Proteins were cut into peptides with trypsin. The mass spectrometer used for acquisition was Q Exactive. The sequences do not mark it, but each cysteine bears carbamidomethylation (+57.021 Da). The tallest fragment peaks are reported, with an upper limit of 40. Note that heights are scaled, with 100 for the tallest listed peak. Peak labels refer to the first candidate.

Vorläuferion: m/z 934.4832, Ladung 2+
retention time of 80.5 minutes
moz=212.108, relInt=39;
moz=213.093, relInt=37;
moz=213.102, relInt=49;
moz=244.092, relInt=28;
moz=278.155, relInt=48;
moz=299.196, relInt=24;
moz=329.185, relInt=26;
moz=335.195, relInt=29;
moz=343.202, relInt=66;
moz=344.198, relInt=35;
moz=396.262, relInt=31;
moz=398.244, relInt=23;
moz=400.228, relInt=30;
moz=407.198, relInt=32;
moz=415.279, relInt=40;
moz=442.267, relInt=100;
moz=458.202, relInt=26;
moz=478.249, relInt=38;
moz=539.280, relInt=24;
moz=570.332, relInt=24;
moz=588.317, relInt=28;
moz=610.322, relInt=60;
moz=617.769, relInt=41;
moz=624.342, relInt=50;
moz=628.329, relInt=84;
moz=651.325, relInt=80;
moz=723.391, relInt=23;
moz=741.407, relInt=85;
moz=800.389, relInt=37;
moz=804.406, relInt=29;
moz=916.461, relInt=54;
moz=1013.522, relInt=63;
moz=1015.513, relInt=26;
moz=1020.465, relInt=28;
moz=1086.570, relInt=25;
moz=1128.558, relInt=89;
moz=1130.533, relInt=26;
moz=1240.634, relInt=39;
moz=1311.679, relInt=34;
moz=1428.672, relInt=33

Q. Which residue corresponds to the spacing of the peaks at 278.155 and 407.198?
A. The separation is 129.043, consistent with glutamate (E) at residue mass 129.043.

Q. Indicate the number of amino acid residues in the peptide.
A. The peptide has 17 residues.

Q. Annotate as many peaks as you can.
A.
mz,ion
278.155,y2
407.198,y3
651.325,y5
1240.634,y10
1311.679,y11
343.202,b4
442.267,b5
628.329,b7
741.407,b8
212.108,b3-18
539.280,b6-18
610.322,b7-18

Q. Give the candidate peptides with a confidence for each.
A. GATIVDALDTLFIMEMK - 99%

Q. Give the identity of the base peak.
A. m/z 442.267 represents b5, namely the first 5 residues (GATIV), charge 1+.